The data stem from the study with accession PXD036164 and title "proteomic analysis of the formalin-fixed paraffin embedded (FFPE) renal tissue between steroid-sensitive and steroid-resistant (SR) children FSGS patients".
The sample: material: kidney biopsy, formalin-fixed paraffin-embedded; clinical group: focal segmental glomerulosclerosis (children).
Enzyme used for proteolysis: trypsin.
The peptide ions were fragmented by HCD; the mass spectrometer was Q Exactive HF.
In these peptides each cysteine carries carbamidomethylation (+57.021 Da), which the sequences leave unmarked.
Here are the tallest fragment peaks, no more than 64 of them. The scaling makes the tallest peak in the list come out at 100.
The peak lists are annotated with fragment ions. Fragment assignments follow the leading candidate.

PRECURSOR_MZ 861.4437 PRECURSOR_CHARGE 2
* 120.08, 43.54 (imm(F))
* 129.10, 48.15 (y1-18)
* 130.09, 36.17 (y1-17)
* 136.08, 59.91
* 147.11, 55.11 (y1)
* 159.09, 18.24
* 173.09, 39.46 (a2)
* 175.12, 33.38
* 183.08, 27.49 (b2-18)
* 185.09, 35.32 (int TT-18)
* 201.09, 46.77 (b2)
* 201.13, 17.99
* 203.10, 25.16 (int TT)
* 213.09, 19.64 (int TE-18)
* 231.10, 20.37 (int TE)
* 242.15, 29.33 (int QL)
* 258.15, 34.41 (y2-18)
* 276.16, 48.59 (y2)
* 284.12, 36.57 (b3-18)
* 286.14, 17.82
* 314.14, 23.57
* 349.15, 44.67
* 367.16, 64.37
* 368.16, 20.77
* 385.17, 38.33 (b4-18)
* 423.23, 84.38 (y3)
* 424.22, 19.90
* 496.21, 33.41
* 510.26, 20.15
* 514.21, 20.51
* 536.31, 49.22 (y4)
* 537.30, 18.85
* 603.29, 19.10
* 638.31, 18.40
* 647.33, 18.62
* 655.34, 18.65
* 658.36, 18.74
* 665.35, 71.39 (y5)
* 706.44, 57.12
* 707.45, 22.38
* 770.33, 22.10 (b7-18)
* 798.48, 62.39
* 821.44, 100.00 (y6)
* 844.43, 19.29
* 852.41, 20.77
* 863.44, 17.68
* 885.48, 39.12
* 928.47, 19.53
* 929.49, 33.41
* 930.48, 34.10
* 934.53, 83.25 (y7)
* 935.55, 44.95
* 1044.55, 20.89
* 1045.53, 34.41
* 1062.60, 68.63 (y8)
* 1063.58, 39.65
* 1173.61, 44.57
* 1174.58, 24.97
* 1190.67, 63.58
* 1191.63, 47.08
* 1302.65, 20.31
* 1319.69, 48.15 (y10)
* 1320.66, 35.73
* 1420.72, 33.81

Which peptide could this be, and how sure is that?
EATTEQQLK(+27.99)ELFEK (probable)

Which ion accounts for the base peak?
The identity of the m/z 821.44 peak is y6: the last 6 residues (KELFEK), charge 1+.

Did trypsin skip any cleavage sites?
It has none.